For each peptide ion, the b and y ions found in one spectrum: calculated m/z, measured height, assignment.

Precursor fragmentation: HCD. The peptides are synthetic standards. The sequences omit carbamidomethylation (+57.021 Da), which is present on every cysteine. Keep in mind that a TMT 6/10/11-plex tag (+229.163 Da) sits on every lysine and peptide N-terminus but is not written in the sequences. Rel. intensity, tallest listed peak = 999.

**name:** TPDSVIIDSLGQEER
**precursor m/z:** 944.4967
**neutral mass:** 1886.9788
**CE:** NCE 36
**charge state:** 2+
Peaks
m/z:175.119 RelativeIntensity:260 ann:y(1)+
m/z:304.162 RelativeIntensity:220 ann:y(2)+
m/z:331.218 RelativeIntensity:839 ann:b(1)+
m/z:433.204 RelativeIntensity:20 ann:y(3)+
m/z:543.298 RelativeIntensity:509 ann:b(3)+
m/z:561.263 RelativeIntensity:10 ann:y(4)+
m/z:618.284 RelativeIntensity:70 ann:y(5)+
m/z:630.330 RelativeIntensity:110 ann:b(4)+
m/z:729.398 RelativeIntensity:230 ann:b(5)+
m/z:731.368 RelativeIntensity:40 ann:y(6)+
m/z:818.400 RelativeIntensity:999 ann:y(7)+
m/z:842.482 RelativeIntensity:240 ann:b(6)+
m/z:933.427 RelativeIntensity:130 ann:y(8)+
m/z:955.566 RelativeIntensity:110 ann:b(7)+
m/z:1046.511 RelativeIntensity:190 ann:y(9)+
m/z:1070.593 RelativeIntensity:280 ann:b(8)+
m/z:1157.625 RelativeIntensity:60 ann:b(9)+
m/z:1159.595 RelativeIntensity:210 ann:y(10)+
m/z:1258.664 RelativeIntensity:50 ann:y(11)+
m/z:1270.709 RelativeIntensity:50 ann:b(10)+
m/z:1327.731 RelativeIntensity:60 ann:b(11)+
m/z:1345.696 RelativeIntensity:539 ann:y(12)+
m/z:1460.723 RelativeIntensity:50 ann:y(13)+
m/z:1557.776 RelativeIntensity:729 ann:y(14)+
m/z:1713.874 RelativeIntensity:50 ann:b(14)+

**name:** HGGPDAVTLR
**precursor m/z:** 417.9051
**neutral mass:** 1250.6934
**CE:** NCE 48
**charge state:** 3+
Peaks
m/z:175.119 RelativeIntensity:569 ann:y(1)+
m/z:184.118 RelativeIntensity:999 ann:b(1)++
m/z:212.629 RelativeIntensity:260 ann:b(2)++
m/z:241.140 RelativeIntensity:160 ann:b(3)++
m/z:288.203 RelativeIntensity:90 ann:y(2)+
m/z:347.180 RelativeIntensity:40 ann:b(5)++
m/z:367.229 RelativeIntensity:340 ann:b(1)+
m/z:389.251 RelativeIntensity:180 ann:y(3)+
m/z:424.251 RelativeIntensity:410 ann:b(2)+
m/z:481.272 RelativeIntensity:689 ann:b(3)+
m/z:488.319 RelativeIntensity:110 ann:y(4)+
m/z:559.356 RelativeIntensity:240 ann:y(5)+
m/z:674.383 RelativeIntensity:120 ann:y(6)+
m/z:693.352 RelativeIntensity:30 ann:b(5)+

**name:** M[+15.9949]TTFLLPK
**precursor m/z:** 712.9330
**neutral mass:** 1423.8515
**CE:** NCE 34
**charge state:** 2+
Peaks
m/z:376.276 RelativeIntensity:100 ann:y(1)+
m/z:377.206 RelativeIntensity:100 ann:b(1)+
m/z:473.328 RelativeIntensity:999 ann:y(2)+
m/z:478.253 RelativeIntensity:50 ann:b(2)+
m/z:579.301 RelativeIntensity:50 ann:b(3)+
m/z:586.413 RelativeIntensity:170 ann:y(3)+
m/z:699.497 RelativeIntensity:100 ann:y(4)+
m/z:726.369 RelativeIntensity:70 ann:b(4)+
m/z:839.453 RelativeIntensity:110 ann:b(5)+
m/z:846.565 RelativeIntensity:60 ann:y(5)+
m/z:947.613 RelativeIntensity:90 ann:y(6)+
m/z:952.538 RelativeIntensity:140 ann:b(6)+
m/z:1048.660 RelativeIntensity:60 ann:y(7)+

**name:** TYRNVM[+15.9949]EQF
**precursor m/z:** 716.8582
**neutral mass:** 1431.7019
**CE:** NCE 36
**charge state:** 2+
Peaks
m/z:166.086 RelativeIntensity:676 ann:y(1)+
m/z:294.145 RelativeIntensity:411 ann:y(2)+
m/z:331.218 RelativeIntensity:470 ann:b(1)+
m/z:382.716 RelativeIntensity:793 ann:b(4)++
m/z:432.250 RelativeIntensity:441 ann:b(5)++
m/z:494.281 RelativeIntensity:470 ann:b(2)+
m/z:505.768 RelativeIntensity:529 ann:b(6)++
m/z:570.289 RelativeIntensity:735 ann:b(7)++
m/z:634.319 RelativeIntensity:823 ann:b(8)++
m/z:650.382 RelativeIntensity:323 ann:b(3)+
m/z:863.494 RelativeIntensity:353 ann:b(5)+
m/z:1139.572 RelativeIntensity:999 ann:b(7)+

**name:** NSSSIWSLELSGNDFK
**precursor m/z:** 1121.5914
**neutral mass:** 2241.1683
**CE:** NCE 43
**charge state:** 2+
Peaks
m/z:344.213 RelativeIntensity:410 ann:b(1)+
m/z:376.276 RelativeIntensity:490 ann:y(1)+
m/z:431.245 RelativeIntensity:210 ann:b(2)+
m/z:518.277 RelativeIntensity:470 ann:b(3)+
m/z:523.344 RelativeIntensity:749 ann:y(2)+
m/z:605.309 RelativeIntensity:999 ann:b(4)+
m/z:638.371 RelativeIntensity:80 ann:y(3)+
m/z:718.393 RelativeIntensity:549 ann:b(5)+
m/z:752.414 RelativeIntensity:60 ann:y(4)+
m/z:809.435 RelativeIntensity:150 ann:y(5)+
m/z:896.468 RelativeIntensity:190 ann:y(6)+
m/z:904.473 RelativeIntensity:190 ann:b(6)+
m/z:991.505 RelativeIntensity:230 ann:b(7)+
m/z:1009.552 RelativeIntensity:90 ann:y(7)+
m/z:1104.589 RelativeIntensity:60 ann:b(8)+
m/z:1138.594 RelativeIntensity:70 ann:y(8)+
m/z:1233.631 RelativeIntensity:60 ann:b(9)+

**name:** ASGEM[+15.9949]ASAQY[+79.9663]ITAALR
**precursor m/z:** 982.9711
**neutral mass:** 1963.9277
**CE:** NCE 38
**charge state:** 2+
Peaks
m/z:175.119 RelativeIntensity:999 ann:y(1)+
m/z:288.203 RelativeIntensity:250 ann:y(2)+
m/z:301.207 RelativeIntensity:789 ann:b(1)+
m/z:359.240 RelativeIntensity:330 ann:y(3)+
m/z:388.239 RelativeIntensity:430 ann:b(2)+
m/z:430.277 RelativeIntensity:310 ann:y(4)+
m/z:445.261 RelativeIntensity:300 ann:b(3)+
m/z:531.325 RelativeIntensity:250 ann:y(5)+
m/z:574.303 RelativeIntensity:759 ann:b(4)+
m/z:644.409 RelativeIntensity:110 ann:y(6)+
m/z:721.339 RelativeIntensity:90 ann:b(5)+
m/z:792.376 RelativeIntensity:100 ann:b(6)+
m/z:879.408 RelativeIntensity:80 ann:b(7)+
m/z:887.439 RelativeIntensity:150 ann:y(7)+
m/z:1015.497 RelativeIntensity:120 ann:y(8)+
m/z:1078.504 RelativeIntensity:70 ann:b(9)+
m/z:1086.534 RelativeIntensity:280 ann:y(9)+
m/z:1173.566 RelativeIntensity:300 ann:y(10)+
m/z:1244.604 RelativeIntensity:200 ann:y(11)+

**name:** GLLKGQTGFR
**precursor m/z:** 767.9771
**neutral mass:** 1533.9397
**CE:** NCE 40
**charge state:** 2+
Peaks
m/z:175.119 RelativeIntensity:999 ann:y(1)+
m/z:287.192 RelativeIntensity:360 ann:b(1)+
m/z:322.187 RelativeIntensity:70 ann:y(2)+
m/z:379.209 RelativeIntensity:130 ann:y(3)+
m/z:400.276 RelativeIntensity:350 ann:b(2)+
m/z:480.257 RelativeIntensity:110 ann:y(4)+
m/z:513.360 RelativeIntensity:270 ann:b(3)+
m/z:528.352 RelativeIntensity:150 ann:b(6)++
m/z:607.387 RelativeIntensity:150 ann:b(8)++
m/z:665.337 RelativeIntensity:300 ann:y(6)+
m/z:680.921 RelativeIntensity:110 ann:b(9)++
m/z:870.618 RelativeIntensity:130 ann:b(4)+
m/z:927.639 RelativeIntensity:80 ann:b(5)+
m/z:1022.594 RelativeIntensity:160 ann:y(7)+
m/z:1135.678 RelativeIntensity:100 ann:y(8)+
m/z:1213.767 RelativeIntensity:80 ann:b(8)+
m/z:1360.835 RelativeIntensity:490 ann:b(9)+

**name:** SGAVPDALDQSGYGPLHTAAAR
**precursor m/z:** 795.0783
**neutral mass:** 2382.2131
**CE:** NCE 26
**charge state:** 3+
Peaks
m/z:175.119 RelativeIntensity:133 ann:y(1)+
m/z:246.156 RelativeIntensity:67 ann:y(2)+
m/z:313.672 RelativeIntensity:133 ann:y(6)++
m/z:317.193 RelativeIntensity:67 ann:y(3)+
m/z:388.230 RelativeIntensity:133 ann:y(4)+
m/z:418.741 RelativeIntensity:133 ann:y(8)++
m/z:445.261 RelativeIntensity:133 ann:b(3)+
m/z:447.251 RelativeIntensity:333 ann:y(9)++
m/z:489.278 RelativeIntensity:200 ann:y(5)+
m/z:528.783 RelativeIntensity:200 ann:y(10)++
m/z:544.329 RelativeIntensity:999 ann:b(4)+
m/z:557.294 RelativeIntensity:200 ann:y(11)++
m/z:600.810 RelativeIntensity:200 ann:y(12)++
m/z:626.337 RelativeIntensity:133 ann:y(6)+
m/z:664.839 RelativeIntensity:200 ann:y(13)++
m/z:722.352 RelativeIntensity:200 ann:y(14)++
m/z:756.409 RelativeIntensity:266 ann:b(6)+
m/z:778.894 RelativeIntensity:67 ann:y(15)++
m/z:814.413 RelativeIntensity:133 ann:y(16)++
m/z:827.446 RelativeIntensity:400 ann:b(7)+
m/z:836.474 RelativeIntensity:333 ann:y(8)+
m/z:893.495 RelativeIntensity:466 ann:y(9)+
m/z:920.453 RelativeIntensity:67 ann:y(18)++
m/z:940.530 RelativeIntensity:200 ann:b(8)+
m/z:947.978 RelativeIntensity:67 ann:b(17)++
m/z:1055.557 RelativeIntensity:266 ann:b(9)+
m/z:1056.558 RelativeIntensity:200 ann:y(10)+
m/z:1113.580 RelativeIntensity:266 ann:y(11)+
m/z:1200.612 RelativeIntensity:200 ann:y(12)+

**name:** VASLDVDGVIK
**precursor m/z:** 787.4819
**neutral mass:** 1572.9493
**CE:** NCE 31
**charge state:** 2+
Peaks
m/z:329.239 RelativeIntensity:549 ann:b(1)+
m/z:376.276 RelativeIntensity:529 ann:y(1)+
m/z:400.276 RelativeIntensity:270 ann:b(2)+
m/z:487.308 RelativeIntensity:200 ann:b(3)+
m/z:489.360 RelativeIntensity:290 ann:y(2)+
m/z:588.428 RelativeIntensity:50 ann:y(3)+
m/z:600.392 RelativeIntensity:150 ann:b(4)+
m/z:645.450 RelativeIntensity:999 ann:y(4)+
m/z:715.419 RelativeIntensity:619 ann:b(5)+
m/z:760.477 RelativeIntensity:240 ann:y(5)+
m/z:814.487 RelativeIntensity:160 ann:b(6)+
m/z:859.545 RelativeIntensity:430 ann:y(6)+
m/z:929.514 RelativeIntensity:719 ann:b(7)+
m/z:974.572 RelativeIntensity:190 ann:y(7)+
m/z:986.536 RelativeIntensity:100 ann:b(8)+
m/z:1085.604 RelativeIntensity:230 ann:b(9)+
m/z:1087.656 RelativeIntensity:90 ann:y(8)+
m/z:1174.688 RelativeIntensity:180 ann:y(9)+
m/z:1198.688 RelativeIntensity:190 ann:b(10)+
m/z:1245.725 RelativeIntensity:320 ann:y(10)+

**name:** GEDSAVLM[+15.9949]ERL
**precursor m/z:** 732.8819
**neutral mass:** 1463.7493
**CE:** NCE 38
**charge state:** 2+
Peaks
m/z:287.192 RelativeIntensity:125 ann:b(1)+
m/z:288.203 RelativeIntensity:375 ann:y(2)+
m/z:416.234 RelativeIntensity:250 ann:b(2)+
m/z:417.246 RelativeIntensity:187 ann:y(3)+
m/z:531.261 RelativeIntensity:999 ann:b(3)+
m/z:618.293 RelativeIntensity:250 ann:b(4)+
m/z:667.335 RelativeIntensity:125 ann:b(10)++
m/z:689.330 RelativeIntensity:812 ann:b(5)+
m/z:788.399 RelativeIntensity:999 ann:b(6)+
m/z:901.483 RelativeIntensity:375 ann:b(7)+
m/z:934.503 RelativeIntensity:125 ann:y(8)+

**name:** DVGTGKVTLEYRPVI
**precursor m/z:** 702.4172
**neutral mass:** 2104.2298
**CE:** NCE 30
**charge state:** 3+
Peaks
m/z:345.197 RelativeIntensity:333 ann:b(1)+
m/z:508.811 RelativeIntensity:166 ann:b(6)++
m/z:558.345 RelativeIntensity:333 ann:b(7)++
m/z:647.388 RelativeIntensity:500 ann:y(5)+
m/z:729.932 RelativeIntensity:999 ann:b(10)++
m/z:881.027 RelativeIntensity:333 ann:y(14)++

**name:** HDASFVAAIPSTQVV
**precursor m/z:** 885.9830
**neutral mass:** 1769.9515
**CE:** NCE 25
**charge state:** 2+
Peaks
m/z:217.155 RelativeIntensity:10 ann:y(2)+
m/z:345.213 RelativeIntensity:30 ann:y(3)+
m/z:446.261 RelativeIntensity:20 ann:y(4)+
m/z:479.253 RelativeIntensity:170 ann:b(7)++
m/z:482.256 RelativeIntensity:10 ann:b(2)+
m/z:514.772 RelativeIntensity:350 ann:b(8)++
m/z:553.293 RelativeIntensity:10 ann:b(3)+
m/z:571.314 RelativeIntensity:120 ann:b(9)++
m/z:619.840 RelativeIntensity:10 ann:b(10)++
m/z:630.346 RelativeIntensity:619 ann:y(6)+
m/z:743.430 RelativeIntensity:50 ann:y(7)+
m/z:777.909 RelativeIntensity:50 ann:b(13)++
m/z:787.394 RelativeIntensity:40 ann:b(5)+
m/z:827.444 RelativeIntensity:160 ann:b(14)++
m/z:957.499 RelativeIntensity:80 ann:b(7)+
m/z:1028.536 RelativeIntensity:310 ann:b(8)+
m/z:1141.620 RelativeIntensity:999 ann:b(9)+
m/z:1325.705 RelativeIntensity:20 ann:b(11)+
m/z:1426.753 RelativeIntensity:10 ann:b(12)+

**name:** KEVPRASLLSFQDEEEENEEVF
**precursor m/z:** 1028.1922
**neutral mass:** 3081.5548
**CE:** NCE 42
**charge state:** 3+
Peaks
m/z:166.086 RelativeIntensity:430 ann:y(1)+
m/z:265.155 RelativeIntensity:180 ann:y(2)+
m/z:294.218 RelativeIntensity:30 ann:b(1)++
m/z:358.739 RelativeIntensity:240 ann:b(2)++
m/z:408.273 RelativeIntensity:160 ann:b(3)++
m/z:456.800 RelativeIntensity:20 ann:b(4)++
m/z:534.850 RelativeIntensity:120 ann:b(5)++
m/z:570.369 RelativeIntensity:20 ann:b(6)++
m/z:587.428 RelativeIntensity:270 ann:b(1)+
m/z:613.885 RelativeIntensity:140 ann:b(7)++
m/z:670.427 RelativeIntensity:250 ann:b(8)++
m/z:716.471 RelativeIntensity:420 ann:b(2)+
m/z:726.969 RelativeIntensity:350 ann:b(9)++
m/z:770.485 RelativeIntensity:549 ann:b(10)++
m/z:815.539 RelativeIntensity:270 ann:b(3)+
m/z:844.019 RelativeIntensity:250 ann:b(11)++
m/z:908.048 RelativeIntensity:280 ann:b(12)++
m/z:965.562 RelativeIntensity:999 ann:b(13)++
m/z:1030.083 RelativeIntensity:230 ann:b(14)++
m/z:1094.604 RelativeIntensity:200 ann:b(15)++
m/z:1159.126 RelativeIntensity:80 ann:b(16)++
m/z:1223.647 RelativeIntensity:40 ann:b(17)++
m/z:1280.668 RelativeIntensity:30 ann:b(18)++
m/z:1339.846 RelativeIntensity:20 ann:b(8)+

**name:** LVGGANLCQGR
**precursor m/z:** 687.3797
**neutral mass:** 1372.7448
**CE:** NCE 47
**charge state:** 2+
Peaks
m/z:175.119 RelativeIntensity:679 ann:y(1)+
m/z:232.140 RelativeIntensity:210 ann:y(2)+
m/z:343.254 RelativeIntensity:999 ann:b(1)+
m/z:360.199 RelativeIntensity:150 ann:y(3)+
m/z:442.323 RelativeIntensity:260 ann:b(2)+
m/z:499.344 RelativeIntensity:150 ann:b(3)+
m/z:516.256 RelativeIntensity:10 ann:y(10)++
m/z:520.230 RelativeIntensity:80 ann:y(4)+
m/z:556.366 RelativeIntensity:350 ann:b(4)+
m/z:627.403 RelativeIntensity:260 ann:b(5)+
m/z:633.314 RelativeIntensity:50 ann:y(5)+
m/z:741.446 RelativeIntensity:380 ann:b(6)+
m/z:747.357 RelativeIntensity:20 ann:y(6)+
m/z:818.394 RelativeIntensity:20 ann:y(7)+
m/z:854.530 RelativeIntensity:30 ann:b(7)+
m/z:875.415 RelativeIntensity:30 ann:y(8)+
m/z:932.437 RelativeIntensity:80 ann:y(9)+
m/z:1031.505 RelativeIntensity:60 ann:y(10)+